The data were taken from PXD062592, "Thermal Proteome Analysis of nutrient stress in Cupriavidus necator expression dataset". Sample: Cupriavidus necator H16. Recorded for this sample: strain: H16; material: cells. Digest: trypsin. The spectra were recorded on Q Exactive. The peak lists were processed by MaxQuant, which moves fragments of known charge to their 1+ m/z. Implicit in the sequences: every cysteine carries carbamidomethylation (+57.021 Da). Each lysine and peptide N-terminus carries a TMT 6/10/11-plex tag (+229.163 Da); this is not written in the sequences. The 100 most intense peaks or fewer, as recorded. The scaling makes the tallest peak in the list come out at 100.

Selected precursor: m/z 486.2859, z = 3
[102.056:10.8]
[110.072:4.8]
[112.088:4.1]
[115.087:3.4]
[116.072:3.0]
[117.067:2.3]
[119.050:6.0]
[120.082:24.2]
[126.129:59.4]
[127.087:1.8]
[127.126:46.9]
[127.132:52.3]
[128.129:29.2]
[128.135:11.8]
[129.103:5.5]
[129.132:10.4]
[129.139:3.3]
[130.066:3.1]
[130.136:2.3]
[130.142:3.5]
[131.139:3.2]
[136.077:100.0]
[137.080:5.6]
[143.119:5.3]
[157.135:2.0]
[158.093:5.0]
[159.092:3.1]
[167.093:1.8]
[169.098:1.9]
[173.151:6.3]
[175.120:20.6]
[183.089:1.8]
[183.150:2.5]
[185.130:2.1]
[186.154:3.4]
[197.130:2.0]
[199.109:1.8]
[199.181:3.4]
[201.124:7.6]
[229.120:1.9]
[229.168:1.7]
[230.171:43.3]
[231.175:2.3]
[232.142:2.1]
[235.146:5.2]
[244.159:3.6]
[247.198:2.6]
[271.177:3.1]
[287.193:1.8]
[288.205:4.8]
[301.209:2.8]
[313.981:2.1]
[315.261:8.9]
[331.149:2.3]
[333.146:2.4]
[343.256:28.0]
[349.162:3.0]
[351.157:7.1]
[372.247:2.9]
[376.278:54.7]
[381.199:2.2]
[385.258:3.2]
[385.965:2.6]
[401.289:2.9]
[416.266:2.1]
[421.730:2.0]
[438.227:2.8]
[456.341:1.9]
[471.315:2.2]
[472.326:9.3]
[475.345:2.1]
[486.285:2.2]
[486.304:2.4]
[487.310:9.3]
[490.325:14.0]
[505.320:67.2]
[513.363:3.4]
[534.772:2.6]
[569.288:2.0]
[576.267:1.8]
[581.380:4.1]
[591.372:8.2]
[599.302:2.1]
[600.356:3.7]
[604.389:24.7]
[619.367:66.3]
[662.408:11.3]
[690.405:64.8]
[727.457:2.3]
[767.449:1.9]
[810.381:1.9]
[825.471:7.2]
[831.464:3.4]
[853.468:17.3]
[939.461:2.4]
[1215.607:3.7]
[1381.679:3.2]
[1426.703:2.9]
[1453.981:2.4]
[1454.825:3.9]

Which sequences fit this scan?
LFEAYVEK
Certainty: confident

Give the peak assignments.
immonium E	102.056
immonium F	120.082
reporter ion	126.129
reporter ion	127.126
reporter ion	127.132
reporter ion	128.129
reporter ion	128.135
reporter ion	129.132
reporter ion	129.139
reporter ion	130.136
reporter ion	130.142
reporter ion	131.139
immonium Y	136.077
immonium Y iso1	137.080
internal VE-CO	201.124
internal VE	229.120
tag ion	230.171
tag ion iso1	231.175
y2-H2O 2+	244.159
a1	315.261
b1	343.256
y1	376.278
precursor 3+	486.285
y2-H2O	487.310
b2	490.325
y2	505.320
a3	591.372
y3	604.389
b3	619.367
a4	662.408
b4	690.405
y4	767.449
a5	825.471
b5	853.468

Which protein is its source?
Aminotransferase (asdA, Q0K7D7), residues 518 to 525.

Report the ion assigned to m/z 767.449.
Peak at m/z 767.449, assigned y4: the last 4 residues (YVEK), charge 1+.

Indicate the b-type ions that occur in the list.
b1, b2, b3, b4 and b5.

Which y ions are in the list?
y1, y2, y3 and y4.